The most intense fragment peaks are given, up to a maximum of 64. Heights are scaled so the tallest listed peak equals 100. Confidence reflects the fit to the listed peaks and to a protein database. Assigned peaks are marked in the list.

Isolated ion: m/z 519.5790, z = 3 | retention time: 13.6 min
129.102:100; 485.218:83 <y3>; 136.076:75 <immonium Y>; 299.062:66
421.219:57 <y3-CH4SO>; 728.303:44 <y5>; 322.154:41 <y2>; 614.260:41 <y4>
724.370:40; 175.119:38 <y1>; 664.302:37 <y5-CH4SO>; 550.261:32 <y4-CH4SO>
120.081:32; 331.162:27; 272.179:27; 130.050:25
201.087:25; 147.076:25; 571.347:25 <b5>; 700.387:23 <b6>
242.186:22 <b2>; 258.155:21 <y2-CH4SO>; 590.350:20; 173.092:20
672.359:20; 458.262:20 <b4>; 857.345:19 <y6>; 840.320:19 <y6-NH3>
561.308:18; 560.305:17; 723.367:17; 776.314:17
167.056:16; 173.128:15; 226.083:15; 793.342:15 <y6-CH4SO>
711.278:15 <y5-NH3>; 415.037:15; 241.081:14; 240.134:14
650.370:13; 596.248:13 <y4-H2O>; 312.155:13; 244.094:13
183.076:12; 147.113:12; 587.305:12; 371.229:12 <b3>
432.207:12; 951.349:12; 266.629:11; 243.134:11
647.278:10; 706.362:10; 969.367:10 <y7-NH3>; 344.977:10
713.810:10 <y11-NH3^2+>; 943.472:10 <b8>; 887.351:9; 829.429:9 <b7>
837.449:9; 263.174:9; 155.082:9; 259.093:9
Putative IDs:
1. LKESLEENEYM[Oxidation]R	0.98
Mods: oxidation on M11
Elemental formula: C65H105N17O25S
Calculated monoisotopic mass: 1555.7188 Da
Explained intensity: 47%
Cleavages seen: 10 of 11
Neutral mass: 1555.715 Da

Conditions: The sample was digested using trypsin. Fragmented using HCD.